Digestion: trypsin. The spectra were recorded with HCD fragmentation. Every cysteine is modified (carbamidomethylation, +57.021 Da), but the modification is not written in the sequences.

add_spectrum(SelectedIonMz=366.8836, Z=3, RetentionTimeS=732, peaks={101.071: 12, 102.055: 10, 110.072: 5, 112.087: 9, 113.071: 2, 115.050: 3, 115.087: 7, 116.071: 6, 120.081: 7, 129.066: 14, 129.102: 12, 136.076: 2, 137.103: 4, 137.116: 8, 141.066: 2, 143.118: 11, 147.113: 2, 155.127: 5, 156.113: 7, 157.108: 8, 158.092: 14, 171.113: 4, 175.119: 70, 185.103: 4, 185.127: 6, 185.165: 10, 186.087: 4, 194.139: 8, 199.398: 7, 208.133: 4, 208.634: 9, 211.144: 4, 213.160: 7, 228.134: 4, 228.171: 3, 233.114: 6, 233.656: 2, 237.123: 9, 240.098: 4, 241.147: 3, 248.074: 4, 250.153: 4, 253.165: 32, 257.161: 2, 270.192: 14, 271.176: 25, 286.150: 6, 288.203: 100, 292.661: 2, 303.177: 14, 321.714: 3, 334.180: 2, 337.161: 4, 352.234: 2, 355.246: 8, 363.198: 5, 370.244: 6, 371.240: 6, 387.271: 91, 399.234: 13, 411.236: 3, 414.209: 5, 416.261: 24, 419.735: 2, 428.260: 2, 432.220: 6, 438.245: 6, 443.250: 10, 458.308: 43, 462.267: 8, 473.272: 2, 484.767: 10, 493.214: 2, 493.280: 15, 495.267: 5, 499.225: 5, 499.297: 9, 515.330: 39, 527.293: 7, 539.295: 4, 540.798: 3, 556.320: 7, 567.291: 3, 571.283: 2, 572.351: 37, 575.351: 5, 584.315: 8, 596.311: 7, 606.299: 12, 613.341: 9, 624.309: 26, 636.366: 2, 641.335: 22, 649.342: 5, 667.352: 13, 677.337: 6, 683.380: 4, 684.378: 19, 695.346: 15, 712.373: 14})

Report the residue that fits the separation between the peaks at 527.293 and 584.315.
The gap comes to 57.022. The residue that fits is glycine (G), residue mass 57.021.

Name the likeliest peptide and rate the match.
LREQGGAVLR, 99%

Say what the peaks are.
- y1, 175.119
- y2, 288.203
- y3, 387.271
- y3²⁺, 194.139
- y4, 458.308
- y5, 515.330
- y6, 572.351
- y9²⁺, 493.280
- b2, 270.192
- b3, 399.234
- b4, 527.293
- b5, 584.315
- b5²⁺, 292.661
- b6, 641.335
- b7, 712.373
- y1-H2O, 157.108
- y1-NH3, 158.092
- y2-NH3, 271.176
- y3-NH3, 370.244
- y7-NH3, 683.380
- y9-NH3²⁺, 484.767
- b2-NH3, 253.165
- b5-NH3, 567.291
- b6-NH3, 624.309
- b7-NH3, 695.346
- a3, 371.240
- a4, 499.297
- a5, 556.320
- a6, 613.341
- a7, 684.378
- int(GG), 115.050
- int(GA), 129.066
- int(AV-CO), 143.118
- int(AV), 171.113
- int(VL-CO), 185.165
- int(QG), 186.087
- int(VL), 213.160
- int(GAV), 228.134
- int(RE), 286.150
- int(REQ), 414.209
- imm. Q, 101.071
- imm. E, 102.055
- imm. R-NH3, 112.087

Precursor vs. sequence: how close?
The calculated m/z equals 366.8841; accordingly, the error equals -1.4 ppm.